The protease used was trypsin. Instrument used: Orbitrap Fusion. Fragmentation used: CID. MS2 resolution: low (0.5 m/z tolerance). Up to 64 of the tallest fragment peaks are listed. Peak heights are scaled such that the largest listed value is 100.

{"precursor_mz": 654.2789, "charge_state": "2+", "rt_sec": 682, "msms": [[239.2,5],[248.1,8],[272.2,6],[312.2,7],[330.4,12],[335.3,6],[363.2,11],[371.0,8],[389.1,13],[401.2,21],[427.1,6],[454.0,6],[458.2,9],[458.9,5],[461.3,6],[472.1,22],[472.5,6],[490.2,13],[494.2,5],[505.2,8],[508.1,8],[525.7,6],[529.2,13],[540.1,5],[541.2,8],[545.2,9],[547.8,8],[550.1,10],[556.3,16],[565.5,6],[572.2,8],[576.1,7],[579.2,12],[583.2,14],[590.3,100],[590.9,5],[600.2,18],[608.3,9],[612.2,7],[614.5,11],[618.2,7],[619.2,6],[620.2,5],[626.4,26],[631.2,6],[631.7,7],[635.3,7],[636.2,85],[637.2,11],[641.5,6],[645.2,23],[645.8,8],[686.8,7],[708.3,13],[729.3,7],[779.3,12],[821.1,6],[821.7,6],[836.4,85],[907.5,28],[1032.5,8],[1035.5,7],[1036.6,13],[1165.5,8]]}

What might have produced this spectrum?
1. AAEEAGAEDTSEK | almost certain, 99%

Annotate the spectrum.
363.2 -> y3; 579.2 -> y5; 708.3 -> y6; 779.3 -> y7; 836.4 -> y8; 907.5 -> y9; 1036.6 -> y10; 1165.5 -> y11; 272.2 -> b3; 401.2 -> b4; 472.1 -> b5; 529.2 -> b6; 600.2 -> b7; 729.3 -> b8; 1032.5 -> b11; 583.2 -> y11^2 or b7-17; 645.2 -> p-18^2

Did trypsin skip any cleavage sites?
There are none.

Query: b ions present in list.
b3, b4, b5, b6, b7, b8 and b11.